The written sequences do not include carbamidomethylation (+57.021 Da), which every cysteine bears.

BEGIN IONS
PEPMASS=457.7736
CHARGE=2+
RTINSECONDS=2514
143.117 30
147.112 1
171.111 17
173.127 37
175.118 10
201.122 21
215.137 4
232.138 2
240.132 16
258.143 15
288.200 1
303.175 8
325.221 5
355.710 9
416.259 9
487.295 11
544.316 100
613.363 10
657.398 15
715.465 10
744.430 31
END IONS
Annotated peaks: y1 = 175.118, y2 = 232.138, y3 = 303.175, y4 = 416.259, y5 = 487.295, y6 = 544.316, y7 = 657.398, y8 = 744.430, b2 = 171.111, b3 = 258.143, b3-H2O = 240.132, a2 = 143.117, internal LS-CO = 173.127, internal LS = 201.122
Plausible peptides:
- GLSIGAIAGR (confidence 99%)
Modified residues: none
Chemical formula: C39H71N13O12
Precursor error: -2.0 ppm
Neutral mass: 913.533 Da

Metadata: Proteins were proteolysed with trypsin. Instrument of acquisition: Q Exactive.